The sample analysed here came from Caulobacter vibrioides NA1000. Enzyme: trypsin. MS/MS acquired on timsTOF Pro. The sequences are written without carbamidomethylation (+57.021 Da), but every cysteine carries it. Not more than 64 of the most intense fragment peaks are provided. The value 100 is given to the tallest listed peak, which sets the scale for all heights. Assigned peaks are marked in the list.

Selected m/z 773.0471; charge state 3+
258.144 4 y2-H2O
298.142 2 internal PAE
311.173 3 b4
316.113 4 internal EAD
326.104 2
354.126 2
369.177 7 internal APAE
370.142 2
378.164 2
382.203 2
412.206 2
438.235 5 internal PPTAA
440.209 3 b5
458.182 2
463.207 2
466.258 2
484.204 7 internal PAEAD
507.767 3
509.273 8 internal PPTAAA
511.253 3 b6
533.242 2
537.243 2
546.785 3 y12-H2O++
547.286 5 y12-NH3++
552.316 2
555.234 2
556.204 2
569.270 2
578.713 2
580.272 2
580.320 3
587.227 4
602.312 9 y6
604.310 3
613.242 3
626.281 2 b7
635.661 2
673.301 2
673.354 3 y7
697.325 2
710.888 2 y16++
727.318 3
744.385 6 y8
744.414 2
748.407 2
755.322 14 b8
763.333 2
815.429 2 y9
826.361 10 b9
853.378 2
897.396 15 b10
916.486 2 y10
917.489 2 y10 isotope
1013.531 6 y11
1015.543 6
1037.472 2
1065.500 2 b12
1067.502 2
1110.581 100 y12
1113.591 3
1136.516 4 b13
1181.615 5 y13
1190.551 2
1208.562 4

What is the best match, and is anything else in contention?
- AAPAEADEAAPAAAPPTAAAPAASEK [99%]

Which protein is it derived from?
Uncharacterized protein (CCNA_00765, A0A0H3C5I4), residues 70 to 95.

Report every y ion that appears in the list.
y6, y7, y8, y9, y10, y11, y12, y13 and y16.